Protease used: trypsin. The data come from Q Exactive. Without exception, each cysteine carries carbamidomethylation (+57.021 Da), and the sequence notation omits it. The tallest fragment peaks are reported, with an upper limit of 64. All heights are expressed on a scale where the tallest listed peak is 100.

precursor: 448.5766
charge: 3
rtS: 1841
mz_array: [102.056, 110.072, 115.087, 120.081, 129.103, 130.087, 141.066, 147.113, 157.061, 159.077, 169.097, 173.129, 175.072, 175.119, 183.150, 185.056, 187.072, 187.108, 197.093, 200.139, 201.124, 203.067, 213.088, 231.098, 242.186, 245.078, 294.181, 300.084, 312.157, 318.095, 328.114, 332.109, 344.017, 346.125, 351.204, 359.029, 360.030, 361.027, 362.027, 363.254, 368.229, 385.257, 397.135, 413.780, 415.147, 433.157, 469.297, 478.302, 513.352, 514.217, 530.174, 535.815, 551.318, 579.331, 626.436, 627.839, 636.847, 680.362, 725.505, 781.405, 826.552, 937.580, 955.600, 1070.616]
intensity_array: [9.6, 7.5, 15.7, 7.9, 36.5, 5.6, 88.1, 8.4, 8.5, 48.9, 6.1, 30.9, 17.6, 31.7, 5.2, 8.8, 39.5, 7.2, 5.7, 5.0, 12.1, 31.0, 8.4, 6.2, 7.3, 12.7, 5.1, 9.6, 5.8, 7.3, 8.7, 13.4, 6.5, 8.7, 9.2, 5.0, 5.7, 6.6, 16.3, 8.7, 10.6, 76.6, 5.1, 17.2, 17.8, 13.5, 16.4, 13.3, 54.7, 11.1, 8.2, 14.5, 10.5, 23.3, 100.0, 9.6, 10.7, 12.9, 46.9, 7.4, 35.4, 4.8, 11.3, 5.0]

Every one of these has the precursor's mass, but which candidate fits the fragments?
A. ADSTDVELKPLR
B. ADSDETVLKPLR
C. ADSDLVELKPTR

ADSDETVLKPLR, listed as B.

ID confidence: 0.99
Assigned peaks:
- 102.056: imm. E
- 159.077: a2+
- 173.129: int(TV-CO)
- 175.072: int(DS-CO)
- 175.119: y1+
- 185.056: int(DS-H2O)
- 187.072: b2+
- 201.124: int(TV)
- 203.067: int(DS)
- 213.088: int(ET-H2O)
- 231.098: int(ET)
- 242.186: int(LK)
- 245.078: int(DE)
- 300.084: int(DSD-H2O)
- 318.095: int(DSD)
- 328.114: int(DET-H2O)
- 332.109: int(SDE)
- 346.125: int(DET)
- 363.254: y6++
- 368.229: y3-NH3+
- 385.257: y3+
- 413.780: y7++
- 433.157: int(SDET)
- 469.297: y8-H2O++
- 478.302: y8++
- 513.352: y4+
- 535.815: y9++
- 579.331: y10++
- 626.436: y5+
- 627.839: y11-H2O++
- 636.847: y11++
- 725.505: y6+
- 826.552: y7+
- 937.580: y8-H2O+
- 955.600: y8+
- 1070.616: y9+